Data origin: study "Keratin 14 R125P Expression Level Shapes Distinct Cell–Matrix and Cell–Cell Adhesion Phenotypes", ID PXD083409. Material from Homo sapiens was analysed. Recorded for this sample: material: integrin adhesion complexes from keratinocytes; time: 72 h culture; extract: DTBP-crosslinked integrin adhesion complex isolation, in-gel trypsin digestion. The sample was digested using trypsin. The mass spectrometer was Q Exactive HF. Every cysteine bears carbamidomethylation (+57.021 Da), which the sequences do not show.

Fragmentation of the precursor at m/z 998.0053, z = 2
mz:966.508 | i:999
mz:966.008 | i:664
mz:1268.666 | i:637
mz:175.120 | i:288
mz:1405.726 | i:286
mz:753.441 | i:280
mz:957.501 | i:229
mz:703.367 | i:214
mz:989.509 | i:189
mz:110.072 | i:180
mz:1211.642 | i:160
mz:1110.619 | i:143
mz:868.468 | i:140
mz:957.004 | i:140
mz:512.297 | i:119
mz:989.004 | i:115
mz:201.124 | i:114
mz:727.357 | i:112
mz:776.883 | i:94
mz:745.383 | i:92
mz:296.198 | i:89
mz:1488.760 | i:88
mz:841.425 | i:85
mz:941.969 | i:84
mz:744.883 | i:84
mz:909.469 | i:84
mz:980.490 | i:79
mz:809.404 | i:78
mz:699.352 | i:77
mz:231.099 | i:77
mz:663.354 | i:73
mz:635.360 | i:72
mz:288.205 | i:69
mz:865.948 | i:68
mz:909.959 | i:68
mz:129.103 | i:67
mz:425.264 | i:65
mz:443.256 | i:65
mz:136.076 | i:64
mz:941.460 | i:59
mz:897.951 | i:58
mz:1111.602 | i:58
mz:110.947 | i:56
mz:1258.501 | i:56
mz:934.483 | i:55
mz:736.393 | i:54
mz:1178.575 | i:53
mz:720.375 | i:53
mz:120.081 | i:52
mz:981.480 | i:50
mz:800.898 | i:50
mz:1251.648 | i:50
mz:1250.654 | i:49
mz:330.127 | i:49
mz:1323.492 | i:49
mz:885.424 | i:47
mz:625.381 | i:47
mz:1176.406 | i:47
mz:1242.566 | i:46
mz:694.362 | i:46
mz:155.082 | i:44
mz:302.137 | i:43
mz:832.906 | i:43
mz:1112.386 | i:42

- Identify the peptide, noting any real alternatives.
  ISIEM[Oxidation]HGTLEDQLSHLR
Estimated probability: 0.99

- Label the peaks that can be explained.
  966.508 = p-CH4SO++ M+1 | 966.008 = p-CH4SO++ | 1268.666 = y11 | 175.120 = y1 | 1405.726 = y12 | 753.441 = y6 | 703.367 = y12++ | 989.509 = p-H2O++ M+1 | 110.072 = H immonium | 1211.642 = y10 | 868.468 = y7 | 512.297 = y4 | 989.004 = p-H2O++ | 201.124 = b2 | 776.883 = y13++ | 745.383 = y13-CH4SO++ M+1 | 296.198 = b3-H2O | 1488.760 = y13-CH4SO | 941.969 = y16++ M+1 | 744.883 = y13-CH4SO++ | 909.469 = y16-CH4SO++ | 980.490 = b9-H2O | 663.354 = b6-CH4SO | 288.205 = y2 | 865.948 = y15-CH4SO++ | 425.264 = y3 | 443.256 = b4 | 941.460 = y16++ | 897.951 = y15++ | 1178.575 = b11-CH4SO | 720.375 = b7-CH4SO | 1251.648 = y11-NH3 | 1250.654 = y11-H2O | 885.424 = b8 | 625.381 = y5 | 1242.566 = b11 | 694.362 = y12-H2O++